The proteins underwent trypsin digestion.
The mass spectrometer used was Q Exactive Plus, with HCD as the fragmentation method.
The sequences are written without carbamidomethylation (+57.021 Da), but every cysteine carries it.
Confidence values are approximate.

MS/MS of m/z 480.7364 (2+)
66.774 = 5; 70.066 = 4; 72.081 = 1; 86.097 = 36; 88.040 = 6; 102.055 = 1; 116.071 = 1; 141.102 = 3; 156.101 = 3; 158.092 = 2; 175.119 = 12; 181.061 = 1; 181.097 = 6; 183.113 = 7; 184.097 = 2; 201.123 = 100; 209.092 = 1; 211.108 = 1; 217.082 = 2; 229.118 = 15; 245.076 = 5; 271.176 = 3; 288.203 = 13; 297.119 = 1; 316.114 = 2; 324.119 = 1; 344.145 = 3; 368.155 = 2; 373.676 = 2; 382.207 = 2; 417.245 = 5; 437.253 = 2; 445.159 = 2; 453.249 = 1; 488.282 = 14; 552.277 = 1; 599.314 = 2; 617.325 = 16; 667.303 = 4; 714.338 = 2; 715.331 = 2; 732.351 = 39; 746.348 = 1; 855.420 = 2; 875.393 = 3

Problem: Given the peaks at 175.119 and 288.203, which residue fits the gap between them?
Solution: The spacing comes out at 113.084. That corresponds to leucine or isoleucine (L/I), residue mass 113.084.

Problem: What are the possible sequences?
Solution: DLDEAELR
Confidence: near certain, 99%

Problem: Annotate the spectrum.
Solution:
- 201.123: a2
- 732.351: y6
- 86.097: immonium L/I
- 617.325: y5
- 229.118: b2
- 488.282: y4
- 288.203: y2
- 175.119: y1
- 88.040: a1
- 245.076: int(DE)
- 417.245: y3
- 344.145: b3
- 271.176: y2-NH3
- 217.082: int(DE-CO)
- 599.314: y5-H2O
- 316.114: int(DEA)
- 714.338: y6-H2O
- 158.092: y1-NH3
- 445.159: int(DEAE)
- 715.331: y6-NH3
- 102.055: immonium E
- 211.108: b2-H2O

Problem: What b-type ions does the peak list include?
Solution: b2 and b3.

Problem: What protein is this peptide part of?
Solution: Low-affinity zinc transport protein (CCNA_00323, A0A0H3C3B1), residues 350 to 357.

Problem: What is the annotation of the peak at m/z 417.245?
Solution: Identity of m/z 417.245: y3 - the last 3 residues (ELR), charge 1+.